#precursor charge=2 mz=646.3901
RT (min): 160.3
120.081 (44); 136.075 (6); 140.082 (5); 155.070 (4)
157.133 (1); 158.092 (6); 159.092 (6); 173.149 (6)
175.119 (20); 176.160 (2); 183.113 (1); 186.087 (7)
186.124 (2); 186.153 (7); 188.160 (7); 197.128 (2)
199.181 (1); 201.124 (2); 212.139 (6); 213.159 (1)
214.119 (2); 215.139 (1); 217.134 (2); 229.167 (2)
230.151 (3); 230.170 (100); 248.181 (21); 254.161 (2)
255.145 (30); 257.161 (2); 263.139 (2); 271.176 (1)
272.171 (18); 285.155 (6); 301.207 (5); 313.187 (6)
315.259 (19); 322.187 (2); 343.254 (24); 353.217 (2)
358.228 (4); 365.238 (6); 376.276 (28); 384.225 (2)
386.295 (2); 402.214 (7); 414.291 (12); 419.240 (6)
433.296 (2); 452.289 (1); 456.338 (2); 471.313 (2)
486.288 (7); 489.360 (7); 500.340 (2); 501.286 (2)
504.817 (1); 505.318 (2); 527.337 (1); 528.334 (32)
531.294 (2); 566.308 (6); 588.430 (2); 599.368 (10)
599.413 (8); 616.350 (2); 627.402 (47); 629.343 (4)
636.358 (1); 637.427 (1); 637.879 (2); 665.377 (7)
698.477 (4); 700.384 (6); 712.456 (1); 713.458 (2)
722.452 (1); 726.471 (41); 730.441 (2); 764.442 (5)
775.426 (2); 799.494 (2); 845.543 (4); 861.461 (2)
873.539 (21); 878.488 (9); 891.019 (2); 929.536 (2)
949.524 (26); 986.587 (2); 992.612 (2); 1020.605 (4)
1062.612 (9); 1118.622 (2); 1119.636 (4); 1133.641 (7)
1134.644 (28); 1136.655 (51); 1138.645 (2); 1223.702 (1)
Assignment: [TMT6plex]-LANVVFFPR
Match confidence: confident
PTMs: a TMT 6/10/11-plex tag on the N-terminus
Precursor mass error: +0.4 ppm
Intensity explained: 62%
Bonds covered: 8 of 8
Protein match: Platelet-derived growth factor D (PDGFD, Q9GZP0)
Taxon: Homo sapiens
Measured neutral mass: 1290.766 Da
Order not fixed by the main ion series: none
Assigned peaks:
175.119: y1
272.171: y2
419.240: y3
566.308: y4
665.377: y5
764.442: y6
878.488: y7
949.524: y8
343.254: b1
414.291: b2
528.334: b3
627.402: b4
726.471: b5
873.539: b6
1020.605: b7
158.092: y1-NH3
254.161: y2-H2O
255.145: y2-NH3
402.214: y3-NH3
861.461: y7-NH3
315.259: a1
386.295: a2
500.340: a3
698.477: a5
845.543: a6
992.612: a7
637.879: precursor-NH3++
186.087: int. AN
186.124: int. NV-CO
214.119: int. NV
285.155: int. ANV
313.187: int. NVV
384.225: int. ANVV
120.081: immonium F
230.170: cleaved tag

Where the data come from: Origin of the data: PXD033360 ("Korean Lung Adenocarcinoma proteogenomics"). Organism(s): Homo sapiens. The sample: material: lung tissue; clinical group: never-smoker lung adenocarcinoma without EGFR or ALK alteration; extract: tryptic peptides, high-pH reversed-phase fraction, global proteome; fraction: 5. Cleavage enzyme: trypsin. These are HCD spectra acquired on Q Exactive.